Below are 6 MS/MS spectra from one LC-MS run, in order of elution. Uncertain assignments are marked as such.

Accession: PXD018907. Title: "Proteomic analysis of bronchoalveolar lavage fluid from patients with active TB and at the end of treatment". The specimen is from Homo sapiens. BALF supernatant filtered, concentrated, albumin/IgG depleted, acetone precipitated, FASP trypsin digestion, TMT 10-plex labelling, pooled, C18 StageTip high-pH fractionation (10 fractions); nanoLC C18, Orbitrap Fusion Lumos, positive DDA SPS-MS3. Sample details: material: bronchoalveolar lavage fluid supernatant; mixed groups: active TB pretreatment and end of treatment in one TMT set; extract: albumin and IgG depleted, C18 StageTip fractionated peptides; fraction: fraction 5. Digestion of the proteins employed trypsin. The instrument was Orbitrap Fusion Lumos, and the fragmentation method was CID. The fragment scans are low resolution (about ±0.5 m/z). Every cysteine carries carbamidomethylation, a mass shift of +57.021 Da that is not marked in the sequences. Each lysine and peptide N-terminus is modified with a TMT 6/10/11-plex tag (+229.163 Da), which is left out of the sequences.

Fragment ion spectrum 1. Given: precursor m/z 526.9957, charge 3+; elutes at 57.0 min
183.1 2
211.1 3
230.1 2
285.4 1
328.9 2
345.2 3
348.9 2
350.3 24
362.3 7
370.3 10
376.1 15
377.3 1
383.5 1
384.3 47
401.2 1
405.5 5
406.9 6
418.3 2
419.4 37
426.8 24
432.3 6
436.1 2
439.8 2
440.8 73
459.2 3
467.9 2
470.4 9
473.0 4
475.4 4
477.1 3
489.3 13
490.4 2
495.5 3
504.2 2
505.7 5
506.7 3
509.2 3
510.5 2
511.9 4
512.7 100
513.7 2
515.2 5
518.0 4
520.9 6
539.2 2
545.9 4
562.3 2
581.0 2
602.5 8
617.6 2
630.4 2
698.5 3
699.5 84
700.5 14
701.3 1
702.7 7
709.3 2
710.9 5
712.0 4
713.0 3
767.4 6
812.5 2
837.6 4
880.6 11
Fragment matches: {"y2": 489.3, "y4": 699.5, "y4++": 350.3, "y5": 812.5, "y5++": 406.9, "y6++": 475.4, "b1": 345.2, "b4": 767.4, "b4++": 384.3, "b5": 880.6, "b5++": 440.8, "b7++": 545.9, "y1 or b4-NH3++": 376.1, "y3 or b8++": 602.5, "y2 isotope": 490.4, "y4 isotope": 700.5}
First choice: DRQ[+0.9840]HLPLIK [medium, 70%]; alternatively DR[+0.9840]QHLPLIK [very low, 30%]
From protein: Fibrinogen alpha chain (FGA, P02671)
Location: 217-225

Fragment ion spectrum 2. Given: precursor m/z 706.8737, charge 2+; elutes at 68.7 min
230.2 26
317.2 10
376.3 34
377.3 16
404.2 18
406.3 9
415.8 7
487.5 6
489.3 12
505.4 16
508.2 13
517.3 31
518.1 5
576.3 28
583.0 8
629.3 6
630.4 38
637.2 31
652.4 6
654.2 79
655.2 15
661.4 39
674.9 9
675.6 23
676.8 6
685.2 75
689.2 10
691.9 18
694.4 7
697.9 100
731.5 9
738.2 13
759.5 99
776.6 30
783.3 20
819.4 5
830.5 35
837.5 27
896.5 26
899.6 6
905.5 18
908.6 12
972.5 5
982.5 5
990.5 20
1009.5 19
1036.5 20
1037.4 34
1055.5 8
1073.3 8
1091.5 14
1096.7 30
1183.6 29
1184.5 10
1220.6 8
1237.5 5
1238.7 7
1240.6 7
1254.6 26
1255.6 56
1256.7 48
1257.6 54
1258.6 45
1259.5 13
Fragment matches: {"y5": 654.2, "y6": 783.3, "y7": 896.5, "y8": 1009.5, "y8++": 505.4, "y9": 1096.7, "b1": 317.2, "b2": 404.2, "b3": 517.3, "b4": 630.4, "b5": 759.5, "b6": 830.5, "b7": 990.5, "b8": 1091.5, "b9": 1238.7, "y3-NH3": 406.3, "b7-H2O": 972.5, "b9-H2O": 1220.6, "a2": 376.3, "a3": 489.3, "a5": 731.5, "parent-H2O++": 697.9, "b3 isotope": 518.1, "y5 isotope": 655.2}
First choice: SSLLEACTFR [high, 99%]
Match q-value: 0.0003
From protein: Serotransferrin (TF, P02787)
Location: 687-696
Peptide ends: one end was not made by the enzyme

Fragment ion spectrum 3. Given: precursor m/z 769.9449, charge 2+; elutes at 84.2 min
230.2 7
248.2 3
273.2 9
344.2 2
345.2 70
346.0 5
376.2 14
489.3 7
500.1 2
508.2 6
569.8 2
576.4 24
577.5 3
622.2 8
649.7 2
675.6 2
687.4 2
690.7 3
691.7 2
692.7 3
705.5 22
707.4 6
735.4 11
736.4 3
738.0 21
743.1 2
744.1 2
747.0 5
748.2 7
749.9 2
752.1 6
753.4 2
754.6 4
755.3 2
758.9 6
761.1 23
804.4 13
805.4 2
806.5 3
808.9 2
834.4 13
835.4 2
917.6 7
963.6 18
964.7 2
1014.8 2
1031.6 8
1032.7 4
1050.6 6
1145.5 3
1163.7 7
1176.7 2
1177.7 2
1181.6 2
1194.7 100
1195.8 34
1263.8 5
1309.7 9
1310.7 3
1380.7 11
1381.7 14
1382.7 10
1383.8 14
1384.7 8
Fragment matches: {"y1": 376.2, "y2": 489.3, "y3": 576.4, "y4": 705.5, "y5": 804.4, "y6": 917.6, "y7": 1031.6, "y8": 1194.7, "b1": 345.2, "b2": 508.2, "b3": 622.2, "b4": 735.4, "b5": 834.4, "b6": 963.6, "b7": 1050.6, "b8": 1163.7, "y4-H2O": 687.4, "y8-H2O": 1176.7, "b8-H2O": 1145.5, "a4": 707.4, "a5": 806.5, "parent-H2O++": 761.1, "y3 isotope": 577.5, "b4 isotope": 736.4, "y5 isotope": 805.4, "b5 isotope": 835.4, "b6 isotope": 964.7, "y7 isotope": 1032.7, "y8 isotope": 1195.8}
First choice: N[+0.9840]YNLVESLK [high, 99%]
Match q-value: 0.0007
From protein: Heparin cofactor 2 (SERPIND1, P05546)
Location: 402-410

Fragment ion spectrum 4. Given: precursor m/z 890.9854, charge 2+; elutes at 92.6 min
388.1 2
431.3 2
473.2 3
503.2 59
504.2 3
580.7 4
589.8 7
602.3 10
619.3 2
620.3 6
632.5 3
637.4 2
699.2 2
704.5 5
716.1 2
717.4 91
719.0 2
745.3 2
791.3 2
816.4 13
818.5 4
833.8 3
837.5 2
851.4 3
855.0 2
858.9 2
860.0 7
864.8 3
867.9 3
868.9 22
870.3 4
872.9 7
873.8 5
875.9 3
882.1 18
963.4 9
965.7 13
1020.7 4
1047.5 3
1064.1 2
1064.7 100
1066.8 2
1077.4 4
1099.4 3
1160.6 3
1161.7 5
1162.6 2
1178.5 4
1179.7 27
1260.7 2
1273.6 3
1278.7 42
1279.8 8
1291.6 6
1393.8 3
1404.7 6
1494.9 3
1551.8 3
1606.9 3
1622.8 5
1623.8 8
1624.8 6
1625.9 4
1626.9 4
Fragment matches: {"y6": 704.5, "y7": 818.5, "y8": 965.7, "y9": 1064.7, "y10": 1179.7, "y11": 1278.7, "y12": 1393.8, "y13": 1494.9, "b2": 388.1, "b3": 503.2, "b4": 602.3, "b5": 717.4, "b6": 816.4, "b7": 963.4, "b9": 1178.5, "b10": 1291.6, "b11": 1404.7, "b13": 1606.9, "y4-NH3": 473.2, "y9-NH3": 1047.5, "y10-H2O": 1161.7, "y11-H2O": 1260.7, "b9-H2O": 1160.6, "b10-H2O": 1273.6, "parent-H2O++": 882.1, "b3 isotope": 504.2, "y11 isotope": 1279.8}
First choice: GTDVN[+0.9840]VFNTILTTR [high, 99%]
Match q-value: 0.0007
From protein: Annexin A1 (ANXA1, P04083)
Location: 215-228

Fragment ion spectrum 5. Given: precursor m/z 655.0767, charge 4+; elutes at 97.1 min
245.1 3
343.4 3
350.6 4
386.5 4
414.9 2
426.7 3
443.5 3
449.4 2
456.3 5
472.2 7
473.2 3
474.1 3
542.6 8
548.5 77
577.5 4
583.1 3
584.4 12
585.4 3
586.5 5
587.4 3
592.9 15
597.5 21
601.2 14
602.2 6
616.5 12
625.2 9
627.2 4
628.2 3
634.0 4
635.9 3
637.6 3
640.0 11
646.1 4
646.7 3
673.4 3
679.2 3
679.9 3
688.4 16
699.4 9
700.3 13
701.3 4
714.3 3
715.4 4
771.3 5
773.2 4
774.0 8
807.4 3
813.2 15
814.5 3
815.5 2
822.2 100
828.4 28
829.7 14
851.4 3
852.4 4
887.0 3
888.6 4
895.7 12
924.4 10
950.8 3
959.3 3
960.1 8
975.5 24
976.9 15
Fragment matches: {"y3": 472.2, "y4": 601.2, "y5": 700.3, "y6": 771.3, "y11++": 640.0, "y12++": 688.4, "y15++": 822.2, "y15+++": 548.5, "y16++": 895.7, "y16+++": 597.5, "y17++": 960.1, "b1": 343.4, "b2": 456.3, "b3": 584.4, "b4": 699.4, "b5": 828.4, "b6": 975.5, "b15++": 924.4, "y3 isotope": 473.2, "b3 isotope": 585.4, "y4 isotope": 602.2, "y5 isotope": 701.3}
First choice: LLQDEFPGIPSPLDAAVECHR plus an aluminium ion in place of three protons (+23.958 Da), site not determined [fairly high, 90%]
From protein: Hemopexin (HPX, P02790)
Location: 131-151

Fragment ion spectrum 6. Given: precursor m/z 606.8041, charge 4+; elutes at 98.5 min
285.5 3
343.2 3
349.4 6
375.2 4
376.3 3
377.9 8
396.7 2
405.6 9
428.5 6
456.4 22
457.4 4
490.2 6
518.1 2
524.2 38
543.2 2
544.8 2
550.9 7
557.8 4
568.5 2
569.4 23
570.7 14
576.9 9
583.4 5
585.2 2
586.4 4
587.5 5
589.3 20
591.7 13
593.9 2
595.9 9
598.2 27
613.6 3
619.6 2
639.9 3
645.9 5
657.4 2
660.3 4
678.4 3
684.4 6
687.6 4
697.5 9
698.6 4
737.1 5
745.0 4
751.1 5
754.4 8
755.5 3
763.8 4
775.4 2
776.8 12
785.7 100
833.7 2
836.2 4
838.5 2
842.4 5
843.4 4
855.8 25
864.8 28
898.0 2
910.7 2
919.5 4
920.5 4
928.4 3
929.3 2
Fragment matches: {"y3": 375.2, "y4": 490.2, "y5": 589.3, "y6": 660.3, "y7": 775.4, "y14++": 785.7, "y16++": 864.8, "y17++": 928.4, "b1": 343.2, "b2": 456.4, "b3": 569.4, "b4": 697.5, "b5": 754.4, "y14-NH3++ or y14-H2O++": 776.8, "y16-NH3++ or y16-H2O++": 855.8, "b2 isotope": 457.4, "b4 isotope": 698.6, "b5 isotope": 755.5}
First choice: ILLQGTPVAQMTEDAVDAER with a calcium ion in place of two protons (+37.947 Da) (unlocalised) [fairly high, 90%]
From protein: Complement C3 (C3, P01024)
Location: 980-999